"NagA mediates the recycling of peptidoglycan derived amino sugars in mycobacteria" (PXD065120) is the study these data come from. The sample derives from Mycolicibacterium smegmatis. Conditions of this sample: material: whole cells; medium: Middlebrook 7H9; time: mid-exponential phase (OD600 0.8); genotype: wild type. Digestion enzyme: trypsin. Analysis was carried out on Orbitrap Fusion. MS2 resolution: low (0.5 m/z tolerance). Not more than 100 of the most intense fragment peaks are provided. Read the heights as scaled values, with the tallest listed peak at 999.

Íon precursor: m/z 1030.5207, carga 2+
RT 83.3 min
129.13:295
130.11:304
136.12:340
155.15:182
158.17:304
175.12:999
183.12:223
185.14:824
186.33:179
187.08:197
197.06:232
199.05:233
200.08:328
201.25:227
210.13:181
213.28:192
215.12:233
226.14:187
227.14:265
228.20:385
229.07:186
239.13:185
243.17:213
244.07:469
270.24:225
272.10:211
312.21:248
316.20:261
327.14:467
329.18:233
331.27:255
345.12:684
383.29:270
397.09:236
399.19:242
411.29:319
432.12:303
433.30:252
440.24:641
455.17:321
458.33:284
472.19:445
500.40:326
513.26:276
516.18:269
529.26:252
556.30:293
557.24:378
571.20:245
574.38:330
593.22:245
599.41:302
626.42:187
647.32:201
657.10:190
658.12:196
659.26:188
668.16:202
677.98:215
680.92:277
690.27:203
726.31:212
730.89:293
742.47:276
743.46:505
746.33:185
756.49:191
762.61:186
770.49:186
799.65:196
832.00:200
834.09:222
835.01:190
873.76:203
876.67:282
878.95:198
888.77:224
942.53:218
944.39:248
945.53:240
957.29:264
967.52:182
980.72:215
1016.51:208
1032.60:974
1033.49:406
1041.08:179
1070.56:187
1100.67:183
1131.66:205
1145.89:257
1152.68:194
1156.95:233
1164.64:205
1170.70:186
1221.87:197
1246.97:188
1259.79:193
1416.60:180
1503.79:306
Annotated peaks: y1 (175.12), y5 (516.18), y8 (743.46), y10 (945.53), y11 (1032.60), y12 (1131.66), y16 (1416.60), y17 (1503.79), b2 (244.07), b3 (345.12), b4 (458.33), b5 (557.24), y2-H2O (228.20), b2-H2O (226.14), b3-H2O (327.14), b4-H2O (440.24), b6-H2O (626.42), a5 (529.26), y11 13C (1033.49)
Match: GWTLVSGGGNVSAMGAVAQAAR
Confidence: 99%
Modifications: none
Elemental formula: C87H142N28O28S
Calculated monoisotopic mass: 2059.0269 Da
Mass error: -0.0 ppm
Backbone bonds with an ion: 11 of 21
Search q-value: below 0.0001
From protein: Cytokinin riboside 5'-monophosphate phosphoribohydrolase (MSMEG_5087, A0R2E9)
Location: 48-69
Taxon: Mycolicibacterium smegmatis